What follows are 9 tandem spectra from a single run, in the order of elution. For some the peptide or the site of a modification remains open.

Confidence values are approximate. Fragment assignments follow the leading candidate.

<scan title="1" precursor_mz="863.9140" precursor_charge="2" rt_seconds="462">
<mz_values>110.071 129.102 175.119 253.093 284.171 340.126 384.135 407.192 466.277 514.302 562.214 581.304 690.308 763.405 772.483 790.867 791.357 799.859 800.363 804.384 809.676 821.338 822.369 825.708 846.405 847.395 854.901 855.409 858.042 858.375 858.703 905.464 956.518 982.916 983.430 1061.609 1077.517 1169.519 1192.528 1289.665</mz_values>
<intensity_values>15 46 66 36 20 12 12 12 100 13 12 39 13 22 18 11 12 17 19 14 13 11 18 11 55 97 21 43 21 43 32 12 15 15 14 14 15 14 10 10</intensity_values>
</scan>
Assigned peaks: 905.464 [y8]; 1077.517 [y10 +GD]; 1192.528 [y11 +D]; 799.859 [y14++ +YDK]; 407.192 [b3 +KYD]; 822.369 [b7]; 790.867 [b14++]; 129.102 [y1-H2O]; 791.357 [y14-NH3++]; 690.308 [b6-NH3]; 854.901 [p-H2O++]; 855.409 [p-NH3++]; 800.363 [y14++ isotope]
Likeliest peptide: KYDKDGDGKLSDEEK
ID confidence: 90%
Elemental formula: C72H115N19O30
Explained intensity: 25%
Order taken from the database: Y2-D3, G6-D7, G8-E14

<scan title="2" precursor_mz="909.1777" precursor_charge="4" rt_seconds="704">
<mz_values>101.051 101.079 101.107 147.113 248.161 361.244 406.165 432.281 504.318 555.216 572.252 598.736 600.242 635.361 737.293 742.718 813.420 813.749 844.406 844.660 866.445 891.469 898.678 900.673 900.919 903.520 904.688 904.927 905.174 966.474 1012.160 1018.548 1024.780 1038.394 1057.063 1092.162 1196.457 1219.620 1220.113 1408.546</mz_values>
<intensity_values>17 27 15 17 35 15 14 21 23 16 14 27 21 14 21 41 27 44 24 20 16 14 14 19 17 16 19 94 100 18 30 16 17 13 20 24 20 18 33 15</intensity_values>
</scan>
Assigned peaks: 147.113 [y1 +K]; 248.161 [y2 +T]; 361.244 [y3 +L]; 432.281 [y4 +A]; 903.520 [y8]; 1018.548 [y9 +D]; 742.718 [y20+++]; 1219.620 [y22++ +PD]; 813.420 [y22+++]; 966.474 [y27+++]; 1012.160 [y28+++ +H]; 600.242 [b5]; 737.293 [b6 +H]; 1038.394 [b9 +GED]; 555.216 [b10++ +A]; 1196.457 [b11 +S]; 598.736 [b11++]; 1408.546 [b13 +PD]; 572.252 [a5]; 904.688 [p-H2O++++]; 904.927 [p-NH3++++]; 101.107 [imm(K)]; 813.749 [y22+++ isotope]; 905.174 [p-NH3++++ isotope]; 1220.113 [y22++ isotope]
Likeliest peptide: METTHHGEDASPDNPPRQQKSGNTDEQTIALTK
ID confidence: 90%
Elemental formula: C148H237N47O58S
Explained intensity: 72%
Order taken from the database: M1-H5, G7-D9, P12-D13, N14-T24, E26-I29

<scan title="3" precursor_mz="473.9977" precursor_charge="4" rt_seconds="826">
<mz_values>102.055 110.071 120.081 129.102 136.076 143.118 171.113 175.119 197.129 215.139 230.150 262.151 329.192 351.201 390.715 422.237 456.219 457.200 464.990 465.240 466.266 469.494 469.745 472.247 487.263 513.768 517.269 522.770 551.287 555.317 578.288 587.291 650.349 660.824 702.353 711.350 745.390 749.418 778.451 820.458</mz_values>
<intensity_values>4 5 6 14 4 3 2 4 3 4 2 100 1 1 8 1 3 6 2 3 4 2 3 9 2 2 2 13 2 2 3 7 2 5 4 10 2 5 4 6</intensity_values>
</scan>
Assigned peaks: 175.119 [y1 +R]; 262.151 [y2 +S]; 487.263 [y5 +GPA]; 390.715 [y7++ +HR]; 472.247 [y8++ +Y]; 522.770 [y9++ +T]; 587.291 [y10++ +E]; 660.824 [y11++ +F]; 711.350 [y12++ +T]; 517.269 [y13+++ +K]; 513.768 [y9-H2O++]; 578.288 [y10-H2O++]; 555.317 [b5-H2O]; 102.055 [a1]; 215.139 [a2]; 469.494 [p-H2O++++]; 230.150 [int. TK]; 110.071 [imm(H)]; 120.081 [imm(F)]; 136.076 [imm(Y)]; 469.745 [p-H2O++++ isotope]
Likeliest peptide: ELTKTFETYHRGPASR
ID confidence: 99%
Elemental formula: C83H129N25O26
Explained intensity: 74%
Order taken from the database: E1-T3, H10-R11, G12-A14
Probable second peptide in the scan: KAVEVAFGK, 2+, precursor 474.78. Ions: 351.201 [y3]; 422.237 [y4]; 650.349 [y6]; 749.418 [y7]; 820.458 [y8]

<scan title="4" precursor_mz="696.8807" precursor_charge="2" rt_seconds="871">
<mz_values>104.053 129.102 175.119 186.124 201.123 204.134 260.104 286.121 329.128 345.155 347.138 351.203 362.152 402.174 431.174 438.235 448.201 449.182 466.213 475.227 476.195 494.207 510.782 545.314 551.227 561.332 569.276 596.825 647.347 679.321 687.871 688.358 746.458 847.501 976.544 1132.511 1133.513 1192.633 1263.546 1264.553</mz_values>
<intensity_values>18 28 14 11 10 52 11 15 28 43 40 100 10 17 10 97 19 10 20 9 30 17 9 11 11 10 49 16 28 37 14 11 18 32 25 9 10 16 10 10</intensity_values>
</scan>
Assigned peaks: 175.119 [y1 +R]; 561.332 [y5]; 746.458 [y7 +GK]; 847.501 [y8 +T]; 976.544 [y9 +E]; 545.314 [y10++ +L]; 1192.633 [y11 +C]; 596.825 [y11++]; 647.347 [y12++ +T]; 201.123 [b2 +VT]; 286.121 [b3-H2O]; 687.871 [p-H2O++]; 688.358 [p-NH3++]
Likeliest peptide: VTCLETGKSTVVR
ID confidence: 99%
Elemental formula: C58H105N17O20S
Explained intensity: 24%
Order taken from the database: G7-K8, S9-V12

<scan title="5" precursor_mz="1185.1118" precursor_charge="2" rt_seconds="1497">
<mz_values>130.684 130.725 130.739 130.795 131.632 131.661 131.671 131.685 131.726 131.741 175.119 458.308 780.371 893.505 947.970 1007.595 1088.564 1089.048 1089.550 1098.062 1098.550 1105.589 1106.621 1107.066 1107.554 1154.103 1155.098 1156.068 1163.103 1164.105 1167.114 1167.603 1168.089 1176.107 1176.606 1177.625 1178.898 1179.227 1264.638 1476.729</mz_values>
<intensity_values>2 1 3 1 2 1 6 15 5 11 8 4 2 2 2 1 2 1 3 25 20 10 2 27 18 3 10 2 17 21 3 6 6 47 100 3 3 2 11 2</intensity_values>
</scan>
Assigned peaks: 175.119 [y1 +R]; 780.371 [y6]; 1264.638 [y11]; 1476.729 [y13 +PD]; 1107.066 [y19++]; 893.505 [b7]; 1105.589 [b9 +PD]; 1098.062 [b19++]; 1098.550 [y19-NH3++]; 1088.564 [b9-NH3]; 1089.048 [b19-H2O++]; 1089.550 [b19-NH3++]; 1176.107 [p-H2O++]; 1176.606 [p-NH3++]
Likeliest peptide: RFAAYKRPDLVTGNPTMFER
ID confidence: 90%
Elemental formula: C106H165N31O29S
Explained intensity: 64%
Order taken from the database: F2-R7, P8-D9, L10-N14, P15-E19

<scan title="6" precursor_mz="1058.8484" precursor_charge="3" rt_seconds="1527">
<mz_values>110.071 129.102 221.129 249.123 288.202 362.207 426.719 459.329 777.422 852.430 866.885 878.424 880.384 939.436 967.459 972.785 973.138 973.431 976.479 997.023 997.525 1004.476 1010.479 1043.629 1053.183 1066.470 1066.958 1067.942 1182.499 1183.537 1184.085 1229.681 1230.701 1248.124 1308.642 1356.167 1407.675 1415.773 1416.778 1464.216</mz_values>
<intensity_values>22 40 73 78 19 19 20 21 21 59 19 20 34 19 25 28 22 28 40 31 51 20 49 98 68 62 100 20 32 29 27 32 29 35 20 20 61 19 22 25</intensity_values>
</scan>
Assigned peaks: 459.329 [y4]; 1043.629 [y9]; 1415.773 [y12 +WAD]; 997.023 [y18++]; 249.123 [b2 +TF]; 362.207 [b3 +I]; 1182.499 [b10]; 880.384 [b16++]; 973.431 [b17++ +W]; 129.102 [y1-H2O]; 221.129 [a2]; 110.071 [imm(H)]; 997.525 [y18++ isotope]; 1416.778 [y12 isotope]
Likeliest peptide: TFICSEKEEDAGPTNHWADPVEMKAKLK
ID confidence: 90%
Elemental formula: C139H216N36O45S2
Explained intensity: 39%
Order taken from the database: T1-F2, C4-D10, A11-H16, A18-D19, P20-K24, A25-K28

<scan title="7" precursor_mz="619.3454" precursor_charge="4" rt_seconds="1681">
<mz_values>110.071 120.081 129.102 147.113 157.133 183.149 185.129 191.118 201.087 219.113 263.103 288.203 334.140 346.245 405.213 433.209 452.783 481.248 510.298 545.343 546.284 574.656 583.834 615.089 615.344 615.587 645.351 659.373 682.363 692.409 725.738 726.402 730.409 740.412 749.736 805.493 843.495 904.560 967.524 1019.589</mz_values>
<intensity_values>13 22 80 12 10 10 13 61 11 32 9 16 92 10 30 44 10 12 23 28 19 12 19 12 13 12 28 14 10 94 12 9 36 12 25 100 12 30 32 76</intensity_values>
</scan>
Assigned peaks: 288.203 [y2 +LR]; 659.373 [y5 +ELE]; 730.409 [y6 +A]; 843.495 [y7 +L]; 740.412 [y12++]; 574.656 [y14+++ +NK]; 967.524 [y16++ +PD]; 645.351 [y16+++]; 749.736 [y19+++ +ALE]; 615.089 [p-NH3++++]; 110.071 [imm(H)]; 615.344 [p-NH3++++ isotope]
Likeliest peptide: KVALEPDNKELKEHLAELELR
ID confidence: 90%
Elemental formula: C109H184N30O35
Explained intensity: 20%
Order taken from the database: K1-V2, A3-E5, P6-D7, N8-K9, E10-H14, E17-E19, L20-R21

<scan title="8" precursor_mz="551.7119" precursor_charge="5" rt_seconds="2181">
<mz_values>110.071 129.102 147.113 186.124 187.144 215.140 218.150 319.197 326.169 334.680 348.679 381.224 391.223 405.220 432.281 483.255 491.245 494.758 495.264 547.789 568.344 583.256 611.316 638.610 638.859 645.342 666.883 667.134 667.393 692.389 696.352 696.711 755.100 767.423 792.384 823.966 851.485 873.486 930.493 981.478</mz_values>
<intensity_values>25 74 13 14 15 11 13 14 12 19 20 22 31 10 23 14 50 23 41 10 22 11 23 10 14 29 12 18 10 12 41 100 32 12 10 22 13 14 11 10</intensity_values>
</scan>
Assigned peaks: 381.224 [y6++]; 645.342 [y11++]; 696.711 [y18+++]; 568.344 [b6]; 930.493 [y16-H2O++]
Likeliest peptide: IKAPSAVPLRVDFAGGWLDVPRYAR
ID confidence: 60%

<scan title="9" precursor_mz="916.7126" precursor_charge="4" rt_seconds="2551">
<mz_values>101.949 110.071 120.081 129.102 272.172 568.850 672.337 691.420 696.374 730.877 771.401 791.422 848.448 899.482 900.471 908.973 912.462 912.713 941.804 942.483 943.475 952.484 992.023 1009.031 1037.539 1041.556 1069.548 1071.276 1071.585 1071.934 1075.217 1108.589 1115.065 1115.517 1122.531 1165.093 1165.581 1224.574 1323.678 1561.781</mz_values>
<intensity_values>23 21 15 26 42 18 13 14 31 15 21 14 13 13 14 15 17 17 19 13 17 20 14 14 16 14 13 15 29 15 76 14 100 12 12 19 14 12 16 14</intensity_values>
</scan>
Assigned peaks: 696.374 [y6]; 1122.531 [y10]; 129.102 [y1-H2O]; 1224.574 [y23-H2O++]; 791.422 [b15-NH3++]; 912.462 [p-NH3++++]; 110.071 [imm(H)]; 120.081 [imm(F)]; 912.713 [p-NH3++++ isotope]
Likeliest peptide: STVRSPKTEVIDGVEHFVVSCGITSDSHPFFTGK
ID confidence: 60%

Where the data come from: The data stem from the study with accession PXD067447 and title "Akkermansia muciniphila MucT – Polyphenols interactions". The specimen is from Akkermansia muciniphila ATCC BAA-835. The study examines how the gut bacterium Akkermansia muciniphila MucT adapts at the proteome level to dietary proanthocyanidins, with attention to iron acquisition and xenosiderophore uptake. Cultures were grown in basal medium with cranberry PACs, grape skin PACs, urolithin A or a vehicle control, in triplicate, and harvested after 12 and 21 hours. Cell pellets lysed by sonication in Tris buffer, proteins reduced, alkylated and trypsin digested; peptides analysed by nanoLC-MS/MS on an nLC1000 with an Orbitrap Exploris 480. Sample conditions: strain: MucT (ATCC BAA-835); material: cells; medium: basal medium; treatment: vehicle control; time: 21 h. Digestion enzyme: trypsin. Precursors were fragmented using HCD; instrument: Orbitrap Exploris 480.